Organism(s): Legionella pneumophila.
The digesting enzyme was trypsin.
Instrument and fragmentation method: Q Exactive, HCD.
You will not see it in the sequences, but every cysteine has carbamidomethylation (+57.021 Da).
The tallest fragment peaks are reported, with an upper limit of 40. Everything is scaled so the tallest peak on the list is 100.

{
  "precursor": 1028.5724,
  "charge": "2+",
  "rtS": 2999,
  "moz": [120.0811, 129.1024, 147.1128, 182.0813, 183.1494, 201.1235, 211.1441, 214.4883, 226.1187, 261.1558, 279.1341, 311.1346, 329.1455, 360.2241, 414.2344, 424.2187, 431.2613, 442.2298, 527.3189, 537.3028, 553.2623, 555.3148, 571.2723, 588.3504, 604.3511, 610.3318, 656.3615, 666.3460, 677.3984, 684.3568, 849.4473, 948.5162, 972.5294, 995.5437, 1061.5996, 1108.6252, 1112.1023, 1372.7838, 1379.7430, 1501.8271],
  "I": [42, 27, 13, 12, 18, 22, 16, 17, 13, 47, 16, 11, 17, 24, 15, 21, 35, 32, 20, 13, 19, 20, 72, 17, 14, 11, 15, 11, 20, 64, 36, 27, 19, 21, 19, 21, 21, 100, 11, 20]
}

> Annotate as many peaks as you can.
y1 +K	147.1128
y2 +N	261.1558
y3 +V	360.2241
y4 +A	431.2613
y6 +FV	677.3984
y8 +GD	849.4473
y9 +V	948.5162
y10 +L	1061.5996
y13 +PTL	1372.7838
y14 +E	1501.8271
b2 +IP	211.1441
b5 +SGS	442.2298
b6 +L	555.3148
b7 +E	684.3568
b10 +PTL	995.5437
b11 +L	1108.6252
b14 +VGD	1379.7430
y1-H2O	129.1024
y4-NH3	414.2344
b5-H2O	424.2187
b6-H2O	537.3028
b7-H2O	666.3460
a2	183.1494
a6	527.3189
a7	656.3615
int. SL	201.1235
int. PSGS	329.1455
int. PSGSLE	571.2723
immonium F	120.0811

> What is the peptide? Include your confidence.
IPSGSLEPTLLVGDFVAVNK, 98%

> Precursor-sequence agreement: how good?
With a calculated m/z of 1028.5699, the error comes to +2.5 ppm.

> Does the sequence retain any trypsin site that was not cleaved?
None.

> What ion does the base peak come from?
m/z 1372.7838 is y13: the last 13 residues (PTLLVGDFVAVNK), charge 1+.

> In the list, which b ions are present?
b2, b5, b6, b7, b10, b11 and b14.